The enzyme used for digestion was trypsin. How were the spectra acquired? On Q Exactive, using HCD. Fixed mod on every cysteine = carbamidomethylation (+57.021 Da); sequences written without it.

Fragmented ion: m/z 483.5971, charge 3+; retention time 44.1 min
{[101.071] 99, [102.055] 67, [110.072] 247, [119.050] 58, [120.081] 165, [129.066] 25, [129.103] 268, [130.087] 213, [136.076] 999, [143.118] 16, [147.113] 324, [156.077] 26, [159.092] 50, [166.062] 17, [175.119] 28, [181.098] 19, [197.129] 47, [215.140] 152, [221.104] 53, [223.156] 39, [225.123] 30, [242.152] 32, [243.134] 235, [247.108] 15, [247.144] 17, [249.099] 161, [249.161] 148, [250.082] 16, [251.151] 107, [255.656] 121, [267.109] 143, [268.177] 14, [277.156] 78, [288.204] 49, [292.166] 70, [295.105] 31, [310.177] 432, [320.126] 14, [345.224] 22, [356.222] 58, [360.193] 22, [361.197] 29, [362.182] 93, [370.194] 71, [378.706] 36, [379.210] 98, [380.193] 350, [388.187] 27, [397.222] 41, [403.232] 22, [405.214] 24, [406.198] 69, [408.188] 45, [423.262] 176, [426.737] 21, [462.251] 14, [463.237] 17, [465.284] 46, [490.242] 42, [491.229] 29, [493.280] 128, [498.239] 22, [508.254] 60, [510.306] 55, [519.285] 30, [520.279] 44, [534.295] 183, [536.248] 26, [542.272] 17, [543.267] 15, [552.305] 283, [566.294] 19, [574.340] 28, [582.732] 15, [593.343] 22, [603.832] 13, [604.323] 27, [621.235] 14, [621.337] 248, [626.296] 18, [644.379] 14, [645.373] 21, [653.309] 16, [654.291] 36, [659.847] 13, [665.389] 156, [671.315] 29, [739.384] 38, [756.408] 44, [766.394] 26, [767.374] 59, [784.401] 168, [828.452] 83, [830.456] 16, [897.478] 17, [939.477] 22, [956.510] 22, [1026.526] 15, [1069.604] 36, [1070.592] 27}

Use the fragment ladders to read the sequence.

Since the precursor at m/z 483.5971 has charge 3+, its neutral mass is 1447.769 Da.

Reading from the C-terminal end, the y series starts at water plus a proton (19.018):
y1 147.113: +128.095 = K
y2 310.177: +163.064 = Y
y3 423.262: +113.085 = L/I
y4 552.305: +129.043 = E
y5 665.389: +113.084 = L/I
y6 828.452: +163.063 = Y
y7 956.510: +128.058 = Q
y8 1069.604: +113.094 = L/I
From the last y ion to the intact peptide (MH+): 379.17 = a gap, not read here

b series read N-terminus first; origin at a proton (1.007):
b2 243.134: +242.127 = a gap that could be E + L/I, or K + N
b3 380.193: +137.059 = H
b4 493.280: +113.087 = L/I
b5 621.337: +128.057 = Q
b6 784.401: +163.064 = Y
b7 897.478: +113.077 = L/I
b8 1026.526: +129.048 = E
Subtract the last b ion from the whole peptide (MH+, less water): 404.24 = a gap, not read here

Result: [242.127]HLQYLELYK, incomplete where a mass is shown. Each L may be isoleucine.

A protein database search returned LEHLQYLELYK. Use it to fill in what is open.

242.127: LE, 242.127 by calculation
Total: 1447.771 Da calculated, 1447.769 Da from the precursor.

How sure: 99%
Fragment annotation: Q immonium (101.071), E immonium (102.055), H immonium (110.072), y1-H2O+ (129.103), y1-NH3+ (130.087), Y immonium (136.076), y1+ (147.113), a2+ (215.140), internal HL-CO (223.156), b2-H2O+ (225.123), internal LQ (242.152), b2+ (243.134), b4++ (247.144), internal EH-H2O (249.099), internal YL-CO (249.161), internal HL (251.151), internal EH (267.109), internal YL (277.156), y2-H2O+ (292.166), y2+ (310.177), internal LEL (356.222), b3-H2O+ (362.182), internal HLQ (379.210), b3+ (380.193), internal YLE-H2O (388.187), internal LQY (405.214), internal YLE (406.198), y3+ (423.262), a4+ (465.284), b4+ (493.280), internal EHLQ (508.254), internal YLEL (519.285), y4-H2O+ (534.295), internal HLQY (542.272), y4+ (552.305), a5+ (593.343), y9++ (603.832), b5+ (621.337), y5+ (665.389), a6+ (756.408), b6-H2O+ (766.394), b6-NH3+ (767.374), b6+ (784.401), y6+ (828.452), b7+ (897.478), y7-NH3+ (939.477), y7+ (956.510), b8+ (1026.526), y8+ (1069.604)